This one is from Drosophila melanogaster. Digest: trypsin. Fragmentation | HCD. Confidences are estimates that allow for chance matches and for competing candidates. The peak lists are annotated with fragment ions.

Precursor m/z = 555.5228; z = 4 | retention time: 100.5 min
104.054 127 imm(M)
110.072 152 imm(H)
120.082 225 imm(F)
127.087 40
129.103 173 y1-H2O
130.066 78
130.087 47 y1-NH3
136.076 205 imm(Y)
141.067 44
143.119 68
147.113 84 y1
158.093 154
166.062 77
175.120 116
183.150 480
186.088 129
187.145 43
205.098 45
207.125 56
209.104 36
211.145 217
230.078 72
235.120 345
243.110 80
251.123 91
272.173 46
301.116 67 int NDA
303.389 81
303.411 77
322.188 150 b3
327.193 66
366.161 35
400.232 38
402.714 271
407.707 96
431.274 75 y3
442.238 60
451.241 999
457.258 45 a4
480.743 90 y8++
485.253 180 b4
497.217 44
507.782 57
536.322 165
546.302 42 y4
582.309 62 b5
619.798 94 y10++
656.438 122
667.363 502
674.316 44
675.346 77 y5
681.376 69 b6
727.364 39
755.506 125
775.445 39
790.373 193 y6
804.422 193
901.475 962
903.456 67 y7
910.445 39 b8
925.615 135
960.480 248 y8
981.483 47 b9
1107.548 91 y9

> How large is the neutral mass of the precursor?
(m/z − 1.00728) × 4 = 2218.062 Da.

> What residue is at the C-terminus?
K (lysine).

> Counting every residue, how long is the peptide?
It contains 19 residues.

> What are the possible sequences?
LAHYPVNDAMFGLDEDRQK (99%)

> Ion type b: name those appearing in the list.
b3, b4, b5, b6, b8 and b9.

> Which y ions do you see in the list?
y1, y3, y4, y5, y6, y7, y8, y9 and y10.

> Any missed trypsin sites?
The count is 1, after R17.